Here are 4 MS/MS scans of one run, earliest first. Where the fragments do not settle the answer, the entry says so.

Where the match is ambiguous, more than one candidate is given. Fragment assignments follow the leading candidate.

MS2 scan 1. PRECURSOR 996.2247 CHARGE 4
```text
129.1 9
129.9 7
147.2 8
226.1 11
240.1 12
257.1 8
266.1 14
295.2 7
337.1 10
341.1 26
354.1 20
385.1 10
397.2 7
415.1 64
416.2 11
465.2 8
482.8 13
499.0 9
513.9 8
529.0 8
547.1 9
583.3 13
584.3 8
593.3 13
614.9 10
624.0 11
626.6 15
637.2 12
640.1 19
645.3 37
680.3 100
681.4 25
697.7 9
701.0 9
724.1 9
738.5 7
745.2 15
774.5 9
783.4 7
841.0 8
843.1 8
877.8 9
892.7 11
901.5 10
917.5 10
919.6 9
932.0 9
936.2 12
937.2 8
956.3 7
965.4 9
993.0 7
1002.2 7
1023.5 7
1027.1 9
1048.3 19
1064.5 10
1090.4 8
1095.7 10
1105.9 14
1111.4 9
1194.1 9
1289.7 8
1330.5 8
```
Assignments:
147.2: y1 +K
415.1: y4 +PGN
583.3: y6 +PA
680.3: y7 +P
936.2: y9 +QQ
1064.5: y10 +Q
1289.7: y12 +PQ
645.3: y12^2+
257.1: b2 +QK
529.0: b10^2+
1027.1: b20^2+
397.2: y4-H2O
354.1: b3-NH3
129.1: b2^2+ or y1-H2O
416.2: y4 M+1
681.4: y7 M+1
937.2: y9 M+1
Assignment: QKNNN(+0.98)GPSNTNGAVANNNNKPQSAQQPQQQQPPAPGNK as its M+1 isotope (tentative) / QKNN(+0.98)NGPSNTNGAVANNNNKPQSAQQPQQQQPPAPGNK as its M+1 isotope (doubtful) / QKNNNGPSNTN(+0.98)GAVANNNNKPQSAQQPQQQQPPAPGNK as its M+1 isotope (doubtful)

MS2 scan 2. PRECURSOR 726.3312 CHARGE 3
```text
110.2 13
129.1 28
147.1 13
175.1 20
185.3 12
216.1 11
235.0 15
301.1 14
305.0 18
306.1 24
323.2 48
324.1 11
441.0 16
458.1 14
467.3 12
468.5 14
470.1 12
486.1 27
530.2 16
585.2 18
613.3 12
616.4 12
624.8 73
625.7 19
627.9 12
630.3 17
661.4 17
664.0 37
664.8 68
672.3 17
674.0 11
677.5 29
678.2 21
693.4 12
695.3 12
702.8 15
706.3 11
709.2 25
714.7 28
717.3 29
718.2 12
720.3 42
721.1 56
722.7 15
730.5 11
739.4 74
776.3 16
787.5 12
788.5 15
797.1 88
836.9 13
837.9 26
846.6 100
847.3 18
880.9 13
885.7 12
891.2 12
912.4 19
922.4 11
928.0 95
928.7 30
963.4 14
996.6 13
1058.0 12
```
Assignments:
175.1: y1 +R
530.2: y4 +QIN
739.4: y13^2+
797.1: y14^2+ +N(+0.98)
846.6: y15^2+ +V
928.0: y16^2+ +Y
996.6: y17^2+ +H
664.8: y17^3+
323.2: b3 +ANH
486.1: b4 +Y
585.2: b5 +V
305.0: b3-H2O
306.1: b3-NH3
693.4: b13-H2O^2+
720.3: precursor-H2O^3+
110.2: immonium H
Assignment: ANHYVN(+0.98)GGDFGNREDQINR (tentative)

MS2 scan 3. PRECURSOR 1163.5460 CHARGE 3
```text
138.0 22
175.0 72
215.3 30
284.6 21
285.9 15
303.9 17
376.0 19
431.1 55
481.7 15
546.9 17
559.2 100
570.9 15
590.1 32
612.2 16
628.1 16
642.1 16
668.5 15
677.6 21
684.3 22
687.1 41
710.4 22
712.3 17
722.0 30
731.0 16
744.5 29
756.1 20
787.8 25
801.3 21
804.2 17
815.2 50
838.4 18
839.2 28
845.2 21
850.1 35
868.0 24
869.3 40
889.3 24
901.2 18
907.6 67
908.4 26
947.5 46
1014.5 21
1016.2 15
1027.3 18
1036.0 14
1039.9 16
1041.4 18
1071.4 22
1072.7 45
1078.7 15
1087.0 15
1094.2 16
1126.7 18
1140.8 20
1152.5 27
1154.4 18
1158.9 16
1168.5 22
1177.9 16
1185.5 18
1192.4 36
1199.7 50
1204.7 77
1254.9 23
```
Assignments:
175.0: y1 +R
431.1: y3 +QQ
559.2: y4 +Q
687.1: y5 +Q
815.2: y6 +Q
1071.4: y8 +QQ
1014.5: y16^2+
1078.7: y17^2+ +Q
731.0: b12^2+
889.3: b15^2+ +MQG
Assignment: QIVM(+15.99)HDYITSQQMQGQQQQQQQQQQQQR as its M+1 isotope (leaning) / QIVMHDYITSQQM(+15.99)QGQQQQQQQQQQQQR as its M+1 isotope (doubtful)

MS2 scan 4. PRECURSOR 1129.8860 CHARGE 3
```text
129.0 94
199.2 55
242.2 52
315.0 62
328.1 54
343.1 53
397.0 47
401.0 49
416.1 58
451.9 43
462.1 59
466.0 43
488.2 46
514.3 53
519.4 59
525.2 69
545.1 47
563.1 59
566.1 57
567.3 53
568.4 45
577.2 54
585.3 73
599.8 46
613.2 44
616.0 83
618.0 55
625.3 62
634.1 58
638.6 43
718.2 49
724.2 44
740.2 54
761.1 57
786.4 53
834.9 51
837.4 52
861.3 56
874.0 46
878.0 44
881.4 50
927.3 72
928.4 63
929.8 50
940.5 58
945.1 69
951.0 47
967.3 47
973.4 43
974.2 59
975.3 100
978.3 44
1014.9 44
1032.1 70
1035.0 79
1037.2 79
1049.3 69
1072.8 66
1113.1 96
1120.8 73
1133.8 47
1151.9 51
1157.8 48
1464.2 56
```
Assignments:
328.1: y3 +TAH
625.3: y5 +C(+57.02)H
740.2: y6 +D
1049.3: y9 +PVL
599.8: y16^3+
927.3: y17^2+ +G
1157.8: y21^2+
1464.2: y27^2+
129.0: b2 +GA
315.0: b4 +AD
462.1: b5 +F
563.1: b6 +T
634.1: b7 +A
861.3: b9 +QV
974.2: b10 +I
Assignment: GAADFTAQVIVLNHPGQIANGYTPVLDC(+57.02)HTAH (fairly confident)
Modifications: carbamidomethylation on C28
Intensity explained: 25%
Backbone bonds with an ion: 14 of 31
Order taken from the database: G1-A2, A3-D4, Q8-V9, L12-P15, Q17-T23, P24-L26, C28-H29, T30-H32

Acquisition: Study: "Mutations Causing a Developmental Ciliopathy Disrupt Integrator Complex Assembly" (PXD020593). Organisms in this study: Drosophila melanogaster and Homo sapiens. Sample conditions: strain: S2. The proteins were cleaved with trypsin. The spectra were recorded on Orbitrap Fusion. MS2 resolution: low (0.5 m/z tolerance).